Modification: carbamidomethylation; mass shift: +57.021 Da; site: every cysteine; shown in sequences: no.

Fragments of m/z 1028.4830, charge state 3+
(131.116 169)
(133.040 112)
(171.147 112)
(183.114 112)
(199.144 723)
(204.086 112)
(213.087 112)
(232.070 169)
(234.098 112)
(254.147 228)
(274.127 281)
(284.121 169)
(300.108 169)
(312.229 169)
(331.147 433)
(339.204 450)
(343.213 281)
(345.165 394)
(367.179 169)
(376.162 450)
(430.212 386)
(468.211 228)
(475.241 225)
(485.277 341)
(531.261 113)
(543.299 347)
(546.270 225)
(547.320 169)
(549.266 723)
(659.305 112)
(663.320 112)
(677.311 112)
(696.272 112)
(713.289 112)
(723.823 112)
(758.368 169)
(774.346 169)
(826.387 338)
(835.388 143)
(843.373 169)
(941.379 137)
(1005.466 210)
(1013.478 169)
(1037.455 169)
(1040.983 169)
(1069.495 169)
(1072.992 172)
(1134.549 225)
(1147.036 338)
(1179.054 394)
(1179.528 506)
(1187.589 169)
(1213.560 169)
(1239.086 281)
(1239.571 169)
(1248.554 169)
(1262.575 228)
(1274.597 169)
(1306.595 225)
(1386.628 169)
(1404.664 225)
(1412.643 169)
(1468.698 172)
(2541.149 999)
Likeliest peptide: VVICAPSPDAPMFVMGVNEKDYNPGTM(ox)K
Posterior probability: 90%
Chemical formula: C134H211N33O42S4 | Calculated monoisotopic mass: 3082.4272 Da | Mass error: -0.0 ppm | Explained intensity: 44% | Cleavages seen: 12 of 27 | Order not fixed by the main ion series: P6-S7, P8-D9, P11-M15, G16-E19, K20-D21, P24-K28
Fragment matches: a2+ at 171.147; b2+ at 199.144; b3+ at 312.229; int PSPDA at 468.211; int PMFV at 475.241; y5-H2O+ at 531.261; b5+ at 543.299; y5+ at 549.266; y6+ at 663.320; y7+ at 826.387; y18++ at 1037.455; y9+ at 1069.495; y19++ at 1072.992; y10-CH4SO+ at 1134.549; y21-CH4SO++ at 1147.036; y21++ at 1179.054; y22-H2O++ at 1213.560; y23-NH3++ at 1262.575; y24-CH4SO++ at 1274.597; y24++ at 1306.595; y25++ at 1386.628; y13+ at 1468.698; y23+ at 2541.149

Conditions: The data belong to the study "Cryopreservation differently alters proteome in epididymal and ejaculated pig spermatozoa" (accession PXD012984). Organism of origin: Sus scrofa domesticus. Conditions of this sample: material: spermatozoa. Peptides were generated by digestion with trypsin. Note that the instrument was TripleTOF 5600.